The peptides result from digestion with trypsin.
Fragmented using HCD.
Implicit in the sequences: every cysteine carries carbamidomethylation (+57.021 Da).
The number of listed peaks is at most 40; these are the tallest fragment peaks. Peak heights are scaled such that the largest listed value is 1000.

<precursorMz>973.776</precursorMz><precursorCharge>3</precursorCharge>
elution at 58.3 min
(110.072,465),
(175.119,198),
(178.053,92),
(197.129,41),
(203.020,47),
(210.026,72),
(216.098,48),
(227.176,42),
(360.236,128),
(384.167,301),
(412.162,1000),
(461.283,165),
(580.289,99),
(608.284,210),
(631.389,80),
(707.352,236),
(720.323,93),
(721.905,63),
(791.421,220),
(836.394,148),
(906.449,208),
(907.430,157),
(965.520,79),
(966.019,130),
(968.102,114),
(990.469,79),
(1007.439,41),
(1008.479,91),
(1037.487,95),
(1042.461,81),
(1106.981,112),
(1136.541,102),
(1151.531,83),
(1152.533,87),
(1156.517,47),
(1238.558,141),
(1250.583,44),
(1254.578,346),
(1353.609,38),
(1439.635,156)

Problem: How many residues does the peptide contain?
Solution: Residues: 26.

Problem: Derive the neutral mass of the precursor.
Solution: That works out to 2918.306 Da: (m/z − 1.00728) × 3.

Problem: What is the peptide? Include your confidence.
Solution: {"(-17.03)-QYHPVVEATQNTESNSNMDCGLTGKR": 0.99}

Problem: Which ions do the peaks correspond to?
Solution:
  110.07 Imm-H
  175.12 y(1)
  197.13 int. PV
  216.10 int. NT
  360.24 y(3)
  384.17 a(3)
  412.16 b(3)
  461.28 y(4)
  580.29 a(5)
  608.28 b(5)
  631.39 y(6)
  707.35 b(6)
  720.32 y(13)²⁺
  791.42 y(7)
  836.39 b(7)
  906.45 y(8)
  907.43 b(8)
  968.10 precursor-NH3³⁺
  990.47 b(9)-H2O
  1007.44 b(18)²⁺
  1008.48 b(9)
  1037.49 y(9)
  1042.46 y(19)²⁺
  1106.98 y(20)²⁺
  1136.54 b(10)
  1151.53 y(10)
  1152.53 y(10) M+1
  1156.52 y(21)²⁺
  1238.56 y(11)
  1250.58 b(11)
  1254.58 y(23)²⁺
  1439.64 y(13)